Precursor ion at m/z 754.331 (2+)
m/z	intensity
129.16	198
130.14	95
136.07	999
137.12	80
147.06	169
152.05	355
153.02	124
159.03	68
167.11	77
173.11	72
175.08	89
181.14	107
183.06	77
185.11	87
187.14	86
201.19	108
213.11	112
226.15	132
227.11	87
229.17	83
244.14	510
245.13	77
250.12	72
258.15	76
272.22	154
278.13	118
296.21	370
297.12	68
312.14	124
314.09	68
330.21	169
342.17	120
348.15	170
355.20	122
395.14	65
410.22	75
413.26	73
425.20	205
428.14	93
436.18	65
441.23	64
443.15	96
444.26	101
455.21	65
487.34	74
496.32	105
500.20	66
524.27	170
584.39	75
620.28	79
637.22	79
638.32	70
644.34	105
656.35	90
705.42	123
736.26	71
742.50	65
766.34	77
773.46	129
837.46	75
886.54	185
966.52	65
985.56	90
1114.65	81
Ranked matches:
1) T(+79.97)PDEVLEAEAEPK (very strong)
PTMs: phosphorylation on T1 | Elemental formula: C61H99N14O28P | Theoretical neutral mass: 1506.6491 Da | Intensity explained: 38% | Bonds covered: 8 of 12 | Taxon: Mus musculus
Explained peaks:
129.16	198	y(1)-H2O
130.14	95	unassigned
136.07	999	unassigned
137.12	80	unassigned
147.06	169	y(1)
152.05	355	unassigned
153.02	124	unassigned
159.03	68	unassigned
167.11	77	unassigned
173.11	72	unassigned
175.08	89	unassigned
181.14	107	b(2)-H3PO4
183.06	77	unassigned
185.11	87	unassigned
187.14	86	unassigned
201.19	108	unassigned
213.11	112	unassigned
226.15	132	y(2)-H2O
227.11	87	unassigned
229.17	83	unassigned
244.14	510	y(2)
245.13	77	unassigned
250.12	72	unassigned
258.15	76	unassigned
272.22	154	unassigned
278.13	118	unassigned
296.21	370	b(3)-H3PO4
297.12	68	unassigned
312.14	124	unassigned
314.09	68	unassigned
330.21	169	unassigned
342.17	120	unassigned
348.15	170	unassigned
355.20	122	y(3)-H2O
395.14	65	unassigned
410.22	75	unassigned
413.26	73	unassigned
425.20	205	b(4)-H3PO4
428.14	93	unassigned
436.18	65	unassigned
441.23	64	unassigned
443.15	96	unassigned
444.26	101	y(4)
455.21	65	unassigned
487.34	74	unassigned
496.32	105	unassigned
500.20	66	unassigned
524.27	170	b(5)-H3PO4
584.39	75	unassigned
620.28	79	unassigned
637.22	79	b(6)-H3PO4
638.32	70	unassigned
644.34	105	y(6)
656.35	90	unassigned
705.42	123	p-H3PO4++
736.26	71	unassigned
742.50	65	unassigned
766.34	77	b(7)-H3PO4
773.46	129	y(7)
837.46	75	b(8)-H3PO4
886.54	185	y(8)
966.52	65	b(9)-H3PO4
985.56	90	y(9)
1114.65	81	y(10)

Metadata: Species: Mus musculus. Instrument: Orbitrap Fusion Lumos. MS2 resolution: low (0.5 m/z tolerance).